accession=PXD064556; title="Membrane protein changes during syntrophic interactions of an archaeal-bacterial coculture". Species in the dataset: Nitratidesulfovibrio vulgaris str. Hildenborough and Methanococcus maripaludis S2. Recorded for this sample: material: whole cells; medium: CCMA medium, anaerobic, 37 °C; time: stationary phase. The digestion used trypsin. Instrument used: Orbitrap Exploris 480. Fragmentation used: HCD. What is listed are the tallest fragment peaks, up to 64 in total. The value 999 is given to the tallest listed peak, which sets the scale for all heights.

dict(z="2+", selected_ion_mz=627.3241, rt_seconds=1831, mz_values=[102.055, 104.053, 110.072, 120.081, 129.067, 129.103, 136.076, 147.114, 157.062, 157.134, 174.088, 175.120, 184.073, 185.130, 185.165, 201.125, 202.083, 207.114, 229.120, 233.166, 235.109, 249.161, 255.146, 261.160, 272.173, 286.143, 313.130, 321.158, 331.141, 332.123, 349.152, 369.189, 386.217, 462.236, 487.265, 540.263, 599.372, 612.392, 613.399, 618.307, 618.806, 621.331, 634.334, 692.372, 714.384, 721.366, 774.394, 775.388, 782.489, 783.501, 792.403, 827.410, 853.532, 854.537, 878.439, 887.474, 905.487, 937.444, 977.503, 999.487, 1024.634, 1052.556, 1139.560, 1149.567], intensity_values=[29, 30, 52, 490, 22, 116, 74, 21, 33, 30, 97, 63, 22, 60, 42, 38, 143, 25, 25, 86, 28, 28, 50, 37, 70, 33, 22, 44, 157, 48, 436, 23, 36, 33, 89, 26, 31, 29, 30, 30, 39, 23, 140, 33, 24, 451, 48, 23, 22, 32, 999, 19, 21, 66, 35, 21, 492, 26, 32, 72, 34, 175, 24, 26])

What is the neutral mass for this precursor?
1252.634 Da, from (m/z − 1.00728) × 2.

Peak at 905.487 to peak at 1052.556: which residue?
The step is 147.069; phenylalanine (F) has residue mass 147.068 and matches it.

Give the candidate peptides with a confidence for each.
NSFIASFTNPR (very strong)

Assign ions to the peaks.
120.081  imm(F)
157.134  internal IA-CO
174.088  a2
175.120  y1
184.073  b2-H2O
185.130  internal IA
202.083  b2
207.114  internal SF-CO
233.166  internal FI-CO
235.109  internal SF
255.146  y2-NH3
261.160  internal FI
272.173  y2
321.158  a3
331.141  b3-H2O
332.123  b3-NH3
349.152  b3
369.189  y3-NH3
386.217  y3
462.236  b4
487.265  y4
618.806  precursor-NH3^2
634.334  y5
721.366  y6
774.394  y7-H2O
792.403  y7
887.474  y8-H2O
905.487  y8
1052.556  y9